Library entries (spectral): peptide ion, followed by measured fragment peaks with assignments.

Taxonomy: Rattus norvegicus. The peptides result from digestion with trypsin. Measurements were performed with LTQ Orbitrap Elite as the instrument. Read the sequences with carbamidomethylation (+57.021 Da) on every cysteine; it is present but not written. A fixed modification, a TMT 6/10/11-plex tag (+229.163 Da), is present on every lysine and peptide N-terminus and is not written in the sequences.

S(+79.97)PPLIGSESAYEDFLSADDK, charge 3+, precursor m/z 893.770
	mz:102.0549 int:22 = immonium E
	mz:110.0713 int:6
	mz:120.0807 int:44 = immonium F
	mz:136.0619 int:9
	mz:136.0758 int:64 = immonium Y
	mz:145.0609 int:7 = internal-GS
	mz:173.1498 int:7
	mz:175.1191 int:8
	mz:176.1601 int:6
	mz:199.0715 int:16 = internal-SE-H2O
	mz:204.0868 int:7
	mz:207.1130 int:7 = internal-AY-CO
	mz:217.0819 int:11 = internal-SE
	mz:230.1703 int:59 = cleaved tag
	mz:235.1079 int:15 = internal-AY
	mz:245.0771 int:7 = internal-ED
	mz:256.0936 int:9 = internal-GSE-H2O
	mz:263.1035 int:7 = internal-DF
	mz:274.1040 int:6 = internal-GSE
	mz:286.1038 int:11
	mz:293.1134 int:11 = internal-YE
	mz:299.1916 int:14
	mz:325.1159 int:6
	mz:330.2716 int:7
	mz:338.6858 int:12
	mz:343.1254 int:17
	mz:376.2760 int:76 = y1
	mz:395.2288 int:6
	mz:397.1690 int:61 = b1
	mz:408.1401 int:31 = internal-YED
	mz:409.2237 int:9
	mz:421.2825 int:7 = internal-PPLI
	mz:437.7361 int:19
	mz:472.2501 int:9
	mz:475.3478 int:6
	mz:481.2513 int:10
	mz:491.3030 int:44 = y2
	mz:536.7675 int:10
	mz:571.2784 int:13
	mz:580.2887 int:9
	mz:589.2952 int:8
	mz:606.3344 int:46 = y3
	mz:606.3846 int:12 = b4-H3PO4
	mz:615.8074 int:6
	mz:676.3643 int:15 = a4
	mz:677.3677 int:44 = y4
	mz:704.3591 int:60 = b4
	mz:719.4669 int:9 = b5-H3PO4
	mz:746.3903 int:11 = y5-H2O
	mz:764.3997 int:100 = y5
	mz:789.4456 int:11 = a5
	mz:817.4430 int:73 = b5
	mz:874.4666 int:20 = b6
	mz:877.4851 int:33 = y6
	mz:943.4860 int:13 = b7-H2O
	mz:1024.5568 int:13 = y7
	mz:1090.5582 int:8
	mz:1139.5748 int:13 = y8
	mz:1140.6058 int:7
	mz:1150.6589 int:8
	mz:1159.5609 int:11 = b9-H2O
	mz:1230.6019 int:13 = b10-H2O
	mz:1248.6107 int:10 = b10
	mz:1268.6545 int:7
Certainty: high

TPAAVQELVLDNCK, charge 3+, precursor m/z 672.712
	mz:101.0707 int:22 = immonium Q
	mz:102.0548 int:11 = immonium E
	mz:110.0711 int:13
	mz:120.0805 int:9
	mz:136.0759 int:10
	mz:175.1188 int:9
	mz:185.1646 int:6
	mz:188.1597 int:7
	mz:197.1285 int:7
	mz:215.1391 int:5
	mz:228.1341 int:18 = internal-VQ
	mz:230.1135 int:6 = internal-QE-CO
	mz:230.1701 int:74 = cleaved tag
	mz:241.0814 int:9
	mz:258.1083 int:34 = internal-QE
	mz:285.6768 int:8
	mz:301.2075 int:17
	mz:329.2389 int:10
	mz:331.2187 int:15 = b1
	mz:335.2105 int:26
	mz:371.1573 int:7
	mz:372.2820 int:7
	mz:376.2758 int:52 = y1
	mz:399.2391 int:13
	mz:400.2760 int:21 = a2
	mz:442.3222 int:14
	mz:463.7616 int:22
	mz:473.3300 int:8
	mz:475.3463 int:6
	mz:499.3081 int:15 = b3
	mz:505.3204 int:9
	mz:536.3068 int:20 = y2
	mz:542.3545 int:6 = a4
	mz:555.4105 int:6
	mz:569.3474 int:9
	mz:570.3449 int:100 = b4
	mz:576.3975 int:6
	mz:586.3551 int:20
	mz:624.4331 int:5
	mz:641.4269 int:8
	mz:642.4373 int:13
	mz:643.4341 int:50
	mz:650.3486 int:32 = y3
	mz:668.4171 int:6
	mz:669.4129 int:73 = b5
	mz:687.4309 int:7
	mz:699.4381 int:14
	mz:700.4503 int:8
	mz:705.4423 int:6
	mz:713.4789 int:12
	mz:748.3571 int:8 = y4-NH3
	mz:756.5214 int:11
	mz:765.3770 int:44 = y4
	mz:797.4724 int:22 = b6
	mz:861.4446 int:9
	mz:878.4609 int:41 = y5
	mz:898.5323 int:8
	mz:926.5137 int:45 = b7
	mz:942.6165 int:7
	mz:977.5270 int:11 = y6
	mz:978.5477 int:6
	mz:1039.6147 int:9
	mz:1186.7723 int:5
	mz:1188.6489 int:5
Certainty: high

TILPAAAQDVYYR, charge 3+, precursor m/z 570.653
	mz:101.0708 int:9 = immonium Q
	mz:102.0547 int:12
	mz:110.0710 int:17
	mz:115.0862 int:6 = internal-AA-CO
	mz:120.0806 int:13
	mz:136.0756 int:29 = immonium Y
	mz:141.1021 int:9 = internal-PA-CO
	mz:143.0817 int:5 = internal-AA
	mz:158.0921 int:6 = y1-NH3
	mz:169.0971 int:14 = internal-PA
	mz:175.1189 int:27 = y1
	mz:200.1029 int:7 = internal-AQ
	mz:201.1239 int:5
	mz:230.1701 int:32 = cleaved tag
	mz:233.1283 int:6
	mz:240.1340 int:8 = internal-PAA
	mz:244.0926 int:8 = internal-QD
	mz:315.1298 int:6 = internal-AQD
	mz:315.2592 int:6
	mz:321.1554 int:11 = y2-NH3
	mz:327.7228 int:12
	mz:331.2175 int:19 = b1
	mz:338.1819 int:10 = y2
	mz:343.2548 int:10
	mz:376.2757 int:39
	mz:416.2344 int:23
	mz:416.3059 int:7 = a2
	mz:429.0874 int:6
	mz:444.3021 int:50 = b2
	mz:447.3120 int:11
	mz:456.3394 int:6
	mz:458.2824 int:6
	mz:473.3285 int:7
	mz:484.2188 int:7 = y3-NH3
	mz:489.3607 int:7
	mz:501.2448 int:19 = y3
	mz:529.3182 int:33
	mz:529.3905 int:7 = a3
	mz:538.3140 int:5
	mz:556.3849 int:6
	mz:557.3859 int:100 = b3
	mz:562.2731 int:10
	mz:587.3217 int:6
	mz:600.3135 int:29 = y4
	mz:642.4023 int:37
	mz:654.4367 int:6 = b4
	mz:671.3926 int:20
	mz:697.4899 int:8
	mz:699.5074 int:5
	mz:715.3406 int:26 = y5
	mz:725.3369 int:8
	mz:725.4763 int:34 = b5
	mz:726.4891 int:5
	mz:755.4846 int:7
	mz:770.4620 int:13
	mz:796.5145 int:15 = b6
	mz:822.3898 int:27
	mz:826.3719 int:11 = y6-NH3
	mz:843.3994 int:18 = y6
	mz:867.5497 int:6 = b7
	mz:914.4373 int:16 = y7
	mz:983.5450 int:7
	mz:985.4934 int:11
	mz:1056.5111 int:7 = y9
Certainty: high

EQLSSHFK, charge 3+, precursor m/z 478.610
	mz:101.0707 int:2 = immonium Q
	mz:110.0711 int:100 = immonium H
	mz:120.0807 int:5 = immonium F
	mz:173.1496 int:2
	mz:176.1595 int:3
	mz:179.0928 int:3
	mz:188.1594 int:2
	mz:197.1033 int:6 = internal-SH-CO
	mz:225.0983 int:5 = internal-SH
	mz:230.1428 int:2
	mz:230.1702 int:36 = cleaved tag
	mz:248.1805 int:2
	mz:257.1398 int:4 = internal-HF-CO
	mz:285.1348 int:3 = internal-HF
	mz:330.7054 int:19 = y3++
	mz:331.2206 int:6 = a1
	mz:335.1921 int:2
	mz:344.1973 int:2
	mz:349.2439 int:3
	mz:351.7310 int:4
	mz:359.2129 int:13 = b1
	mz:365.2169 int:2 = y4-H2O++
	mz:374.2210 int:3 = y4++
	mz:376.2430 int:6
	mz:376.2758 int:46 = y1
	mz:377.2411 int:2
	mz:433.2961 int:2
	mz:442.2455 int:8
	mz:444.2625 int:6
	mz:445.7658 int:2
	mz:446.7865 int:18
	mz:447.2375 int:3 = b6-H2O++
	mz:450.2916 int:2
	mz:456.2437 int:3 = b6++
	mz:459.2764 int:4 = a2
	mz:472.6069 int:2 = precursor-H2O+++
	mz:481.2767 int:3
	mz:487.2717 int:39 = b2
	mz:514.2975 int:4
	mz:516.9919 int:2
	mz:522.3412 int:3
	mz:523.3444 int:82 = y2
	mz:559.6910 int:3
	mz:572.3605 int:7 = a3
	mz:583.0364 int:2
	mz:583.3702 int:10
	mz:583.7039 int:17
	mz:584.3723 int:17
	mz:600.3557 int:22 = b3
	mz:602.8901 int:3
	mz:639.3482 int:3
	mz:659.3930 int:5 = a4
	mz:660.4032 int:12 = y3
	mz:669.3770 int:8 = b4-H2O
	mz:687.3876 int:25 = b4
	mz:728.4135 int:2
	mz:746.4247 int:11 = a5
	mz:756.4098 int:15 = b5-H2O
	mz:774.4200 int:26 = b5
	mz:795.4894 int:5
	mz:796.4924 int:7
	mz:798.5003 int:6
	mz:834.4680 int:5 = y5
	mz:911.4824 int:2 = b6
Certainty: high